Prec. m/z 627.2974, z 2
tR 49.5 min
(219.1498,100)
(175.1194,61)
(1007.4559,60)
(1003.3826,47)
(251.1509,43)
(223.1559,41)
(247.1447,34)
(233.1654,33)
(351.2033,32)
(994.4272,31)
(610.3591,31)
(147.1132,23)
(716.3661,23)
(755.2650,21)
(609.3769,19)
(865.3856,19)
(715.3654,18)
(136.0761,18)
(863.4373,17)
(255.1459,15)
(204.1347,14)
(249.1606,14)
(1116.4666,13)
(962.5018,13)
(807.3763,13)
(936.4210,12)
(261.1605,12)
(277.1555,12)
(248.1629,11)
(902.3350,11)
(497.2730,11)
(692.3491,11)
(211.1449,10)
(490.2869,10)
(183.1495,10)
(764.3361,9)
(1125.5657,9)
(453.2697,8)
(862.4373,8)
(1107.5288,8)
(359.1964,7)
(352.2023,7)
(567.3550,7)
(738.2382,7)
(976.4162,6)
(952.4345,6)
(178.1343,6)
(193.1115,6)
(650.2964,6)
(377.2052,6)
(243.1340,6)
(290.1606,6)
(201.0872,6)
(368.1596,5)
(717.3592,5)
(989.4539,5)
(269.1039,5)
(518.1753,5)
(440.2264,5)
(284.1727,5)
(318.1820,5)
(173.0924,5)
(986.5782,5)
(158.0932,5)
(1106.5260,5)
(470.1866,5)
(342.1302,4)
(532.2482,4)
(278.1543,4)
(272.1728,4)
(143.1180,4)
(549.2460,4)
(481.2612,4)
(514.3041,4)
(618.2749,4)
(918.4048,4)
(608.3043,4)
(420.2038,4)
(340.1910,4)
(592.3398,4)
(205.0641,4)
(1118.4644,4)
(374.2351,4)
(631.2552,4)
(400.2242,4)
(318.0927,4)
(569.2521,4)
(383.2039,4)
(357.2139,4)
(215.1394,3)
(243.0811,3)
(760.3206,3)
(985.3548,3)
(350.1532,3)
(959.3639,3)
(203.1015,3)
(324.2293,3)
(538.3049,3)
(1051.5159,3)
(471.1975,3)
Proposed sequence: FVAEDSDLETK
Reliability: high
Modified residues: none
Molecular formula: C54H84N12O22
Precursor mass error: -1.6 ppm
Share of listed intensity explained: 26%
Bonds covered: 9 of 10
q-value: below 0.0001
Protein match: Cathepsin L like protein (catL-like, B5BSX3)
Protein positions: 139-149
Protein's organism: Bombyx mori
Order taken from the database: S6-D7
Peak identities:
219.1498: a2
1007.4559: y9
247.1447: b2
147.1132: y1
807.3763: y7
936.4210: y8
248.1629: y2
692.3491: y6
490.2869: y4
359.1964: y3-H2O
377.2052: y3
989.4539: y9-H2O
318.1820: b3
1106.5260: y10
918.4048: y8-H2O
318.0927: int(DSD)

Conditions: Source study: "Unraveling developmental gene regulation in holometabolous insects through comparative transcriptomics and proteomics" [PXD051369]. Origin (species): Bombyx mori. For digestion, trypsin was used. Fragmentation was carried out by HCD, with Orbitrap Exploris 480 as the instrument.